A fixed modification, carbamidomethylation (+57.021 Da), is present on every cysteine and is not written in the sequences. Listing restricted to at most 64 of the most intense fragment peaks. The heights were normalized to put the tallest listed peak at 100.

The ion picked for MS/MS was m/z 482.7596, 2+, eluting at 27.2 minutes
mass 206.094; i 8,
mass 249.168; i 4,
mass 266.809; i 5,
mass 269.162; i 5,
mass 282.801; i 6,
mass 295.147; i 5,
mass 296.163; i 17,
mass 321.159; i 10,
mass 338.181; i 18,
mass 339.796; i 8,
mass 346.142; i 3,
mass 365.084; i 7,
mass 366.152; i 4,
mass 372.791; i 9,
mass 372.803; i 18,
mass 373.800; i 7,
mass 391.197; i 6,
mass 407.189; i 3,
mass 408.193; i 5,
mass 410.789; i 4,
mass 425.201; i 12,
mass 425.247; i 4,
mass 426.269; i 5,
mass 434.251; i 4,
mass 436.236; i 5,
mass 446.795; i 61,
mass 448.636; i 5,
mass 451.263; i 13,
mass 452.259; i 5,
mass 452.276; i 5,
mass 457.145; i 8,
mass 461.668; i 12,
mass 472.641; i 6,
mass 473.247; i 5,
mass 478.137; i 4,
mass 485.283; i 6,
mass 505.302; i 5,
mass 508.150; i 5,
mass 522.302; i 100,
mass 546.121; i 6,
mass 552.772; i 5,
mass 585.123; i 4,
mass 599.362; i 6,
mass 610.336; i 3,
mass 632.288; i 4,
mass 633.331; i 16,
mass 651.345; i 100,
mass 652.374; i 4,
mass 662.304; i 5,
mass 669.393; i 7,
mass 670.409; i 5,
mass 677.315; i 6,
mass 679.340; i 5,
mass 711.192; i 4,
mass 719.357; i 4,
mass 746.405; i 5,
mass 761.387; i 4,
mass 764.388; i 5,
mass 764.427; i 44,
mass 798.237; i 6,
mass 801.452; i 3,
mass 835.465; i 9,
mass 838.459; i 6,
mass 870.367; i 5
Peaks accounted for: 338.181 -> y2 +YR, 451.263 -> y3 +L, 522.302 -> y4 +A, 651.345 -> y5 +E, 764.427 -> y6 +L, 835.465 -> y7 +A, 633.331 -> y5-H2O, 296.163 -> b3-H2O, 425.201 -> b4-H2O
First choice: EALEALYR
ID confidence: 0.99
PTMs: none | Formula: C43H69N11O14 | Mass error: +2.2 ppm | Matched intensity: 48% | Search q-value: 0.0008 | Protein: DNA mismatch repair protein MutS (mutS, Q9AC54) | Taxon: Caulobacter vibrioides | Neutral mass: 963.505 Da | Order not shown by the fragments: Y7-R8

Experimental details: The material is from Caulobacter vibrioides NA1000. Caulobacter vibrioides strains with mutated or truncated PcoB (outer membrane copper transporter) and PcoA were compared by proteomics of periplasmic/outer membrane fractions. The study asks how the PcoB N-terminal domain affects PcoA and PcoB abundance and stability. Recorded for this sample: strain: NA1000; medium: PYE. The peptides come from proteins digested with trypsin. The mass spectrometer used for acquisition was timsTOF Pro.